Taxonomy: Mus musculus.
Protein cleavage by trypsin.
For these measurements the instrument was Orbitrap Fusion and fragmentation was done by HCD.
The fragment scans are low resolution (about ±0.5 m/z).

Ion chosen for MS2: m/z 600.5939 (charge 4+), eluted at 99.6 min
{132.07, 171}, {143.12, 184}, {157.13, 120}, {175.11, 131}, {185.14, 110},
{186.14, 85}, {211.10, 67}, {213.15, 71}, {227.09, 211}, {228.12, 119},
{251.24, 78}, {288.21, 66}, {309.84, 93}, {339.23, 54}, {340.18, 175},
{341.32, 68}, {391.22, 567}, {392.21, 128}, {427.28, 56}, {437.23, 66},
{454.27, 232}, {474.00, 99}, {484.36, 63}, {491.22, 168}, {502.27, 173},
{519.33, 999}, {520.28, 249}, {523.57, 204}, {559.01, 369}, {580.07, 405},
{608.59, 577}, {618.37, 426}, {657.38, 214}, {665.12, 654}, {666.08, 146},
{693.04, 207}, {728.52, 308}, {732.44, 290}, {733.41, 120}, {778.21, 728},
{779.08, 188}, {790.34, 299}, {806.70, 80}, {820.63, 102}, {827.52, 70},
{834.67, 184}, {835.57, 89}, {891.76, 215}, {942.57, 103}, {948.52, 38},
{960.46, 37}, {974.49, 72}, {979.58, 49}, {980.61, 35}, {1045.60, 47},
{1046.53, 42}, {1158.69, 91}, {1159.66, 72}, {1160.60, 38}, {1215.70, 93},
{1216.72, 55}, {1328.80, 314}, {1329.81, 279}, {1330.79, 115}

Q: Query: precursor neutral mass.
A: 2398.346 Da, i.e. (m/z − 1.00728) × 4.

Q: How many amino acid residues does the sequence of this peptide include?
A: It has 21 residues.

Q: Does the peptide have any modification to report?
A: Nope.

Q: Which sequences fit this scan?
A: GLPLKEVLEHVIPELNVQCLR
Reliability: confident

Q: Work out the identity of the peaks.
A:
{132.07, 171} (?), {143.12, 184} (a2), {157.13, 120} (y1-H2O), {175.11, 131} (y1), {185.14, 110} (?),
{186.14, 85} (?), {211.10, 67} (?), {213.15, 71} (?), {227.09, 211} (?), {228.12, 119} (?),
{251.24, 78} (?), {288.21, 66} (y2), {309.84, 93} (y5 2+), {339.23, 54} (?), {340.18, 175} (?),
{341.32, 68} (?), {391.22, 567} (y3), {392.21, 128} (y3 M+1), {427.28, 56} (?), {437.23, 66} (?),
{454.27, 232} (?), {474.00, 99} (?), {484.36, 63} (?), {491.22, 168} (?), {502.27, 173} (y4-NH3),
{519.33, 999} (y4), {520.28, 249} (y4 M+1), {523.57, 204} (?), {559.01, 369} (b10 2+), {580.07, 405} (?),
{608.59, 577} (b11 2+), {618.37, 426} (y5), {657.38, 214} (?), {665.12, 654} (b12 2+), {666.08, 146} (?),
{693.04, 207} (?), {728.52, 308} (?), {732.44, 290} (y6), {733.41, 120} (y6 M+1), {778.21, 728} (b14 2+),
{779.08, 188} (?), {790.34, 299} (?), {806.70, 80} (?), {820.63, 102} (?), {827.52, 70} (y7-H2O),
{834.67, 184} (b15 2+), {835.57, 89} (?), {891.76, 215} (b16 2+), {942.57, 103} (?), {948.52, 38} (?),
{960.46, 37} (?), {974.49, 72} (y8), {979.58, 49} (b9), {980.61, 35} (b9 M+1), {1045.60, 47} (?),
{1046.53, 42} (?), {1158.69, 91} (?), {1159.66, 72} (?), {1160.60, 38} (?), {1215.70, 93} (b11),
{1216.72, 55} (b11 M+1), {1328.80, 314} (b12), {1329.81, 279} (b12 M+1), {1330.79, 115} (?)

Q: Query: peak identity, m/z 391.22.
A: Peak m/z 391.22 -> y3: the last 3 residues (CLR), charge 1+.

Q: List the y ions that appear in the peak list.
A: y1, y2, y3, y4, y5, y6 and y8.